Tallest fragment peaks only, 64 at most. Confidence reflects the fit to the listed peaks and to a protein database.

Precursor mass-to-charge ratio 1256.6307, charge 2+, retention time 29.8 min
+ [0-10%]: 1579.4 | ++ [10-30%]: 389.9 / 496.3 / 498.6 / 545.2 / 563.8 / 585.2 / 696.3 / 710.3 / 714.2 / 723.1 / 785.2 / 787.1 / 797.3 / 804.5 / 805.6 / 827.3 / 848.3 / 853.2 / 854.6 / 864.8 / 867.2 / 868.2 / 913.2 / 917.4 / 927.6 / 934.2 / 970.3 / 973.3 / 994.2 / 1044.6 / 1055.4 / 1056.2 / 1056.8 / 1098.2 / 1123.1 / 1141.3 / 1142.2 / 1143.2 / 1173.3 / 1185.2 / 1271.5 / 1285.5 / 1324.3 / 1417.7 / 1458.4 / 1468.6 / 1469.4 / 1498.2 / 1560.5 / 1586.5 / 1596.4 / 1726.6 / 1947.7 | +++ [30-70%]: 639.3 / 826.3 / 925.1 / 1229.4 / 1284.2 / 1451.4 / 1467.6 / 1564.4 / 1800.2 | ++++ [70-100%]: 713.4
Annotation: 713.4 y6, 1229.4 b11, 826.3 y7, 1467.6 y14, 1141.3 b10-17, 1458.4 b14, 1468.6 y14 iso1, 714.2 y6 iso1, 787.1 b7-17, 696.3 y6-17, 917.4 b8, 1142.2 b10-17 iso1
Candidate: NETDESQIQLAGGDVELPRELAK (90%)
Formula: C105H174N30O41
Share of listed intensity explained: 25%
Bond coverage: 6 of 22
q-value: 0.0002
Protein match: Complexin-3 (Cplx3, Q8R1B5)
Residues: 85-107
Organism: Mus musculus
Neutral mass: 2511.247 Da
Order not fixed by the main ion series: N1-I8, L10-A11, G12-D14, V15-E16, P18-K23

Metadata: Species: Mus musculus. Peptides were produced with trypsin as the protease. MS/MS acquired on LTQ Orbitrap Velos. Low-resolution MS/MS; allow 0.5 m/z on fragment masses.